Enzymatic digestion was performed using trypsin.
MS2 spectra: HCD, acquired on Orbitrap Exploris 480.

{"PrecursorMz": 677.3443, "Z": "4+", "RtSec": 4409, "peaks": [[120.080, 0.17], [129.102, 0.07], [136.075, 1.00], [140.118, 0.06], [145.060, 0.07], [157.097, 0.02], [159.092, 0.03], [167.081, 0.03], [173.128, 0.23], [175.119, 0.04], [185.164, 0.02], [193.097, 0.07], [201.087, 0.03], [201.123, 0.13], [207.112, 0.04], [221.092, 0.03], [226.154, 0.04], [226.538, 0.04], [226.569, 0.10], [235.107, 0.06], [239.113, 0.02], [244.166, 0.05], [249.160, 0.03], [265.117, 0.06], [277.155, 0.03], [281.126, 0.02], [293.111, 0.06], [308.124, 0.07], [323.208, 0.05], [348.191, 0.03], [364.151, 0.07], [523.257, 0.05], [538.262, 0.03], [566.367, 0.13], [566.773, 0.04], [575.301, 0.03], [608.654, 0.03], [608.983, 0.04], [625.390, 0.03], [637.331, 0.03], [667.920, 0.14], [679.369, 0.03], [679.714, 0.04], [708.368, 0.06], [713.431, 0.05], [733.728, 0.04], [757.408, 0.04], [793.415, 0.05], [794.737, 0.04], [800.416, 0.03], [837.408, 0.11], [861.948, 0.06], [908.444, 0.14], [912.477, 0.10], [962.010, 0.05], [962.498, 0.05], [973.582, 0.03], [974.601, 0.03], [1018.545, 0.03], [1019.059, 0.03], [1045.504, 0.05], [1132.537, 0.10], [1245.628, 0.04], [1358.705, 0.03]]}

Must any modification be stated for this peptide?
None to report.

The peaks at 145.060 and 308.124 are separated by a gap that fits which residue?
Gap of 163.064 observed, consistent with residue mass 163.063 for tyrosine (Y).

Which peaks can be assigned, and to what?
136.075 = imm. Y, 145.060 = b2, 173.128 = internal VT-CO, 175.119 = y1, 193.097 = internal GY-CO, 201.087 = internal EA, 201.123 = internal VT, 207.112 = internal AY-CO, 221.092 = internal GY, 235.107 = internal AY, 239.113 = internal TH, 249.160 = internal YL-CO, 265.117 = internal YE-CO, 277.155 = internal YL, 293.111 = internal YE, 308.124 = b3, 348.191 = internal AYL, 364.151 = internal YEA, 523.257 = y9^2, 538.262 = y4, 566.773 = y10^2, 608.654 = y16^3, 608.983 = y16^3 M+1, 637.331 = y5, 679.369 = y18^3, 708.368 = y6, 733.728 = y19^3, 757.408 = y20^3, 793.415 = y14^2, 800.416 = y21^3, 837.408 = y7, 861.948 = y15^2, 908.444 = y8, 912.477 = y16^2, 962.010 = y17^2, 1018.545 = y18^2, 1045.504 = y9, 1132.537 = y10, 1245.628 = y11, 1358.705 = y12

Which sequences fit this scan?
SGYEAYLVTHNLLISHAEAVEAYR, probability 0.99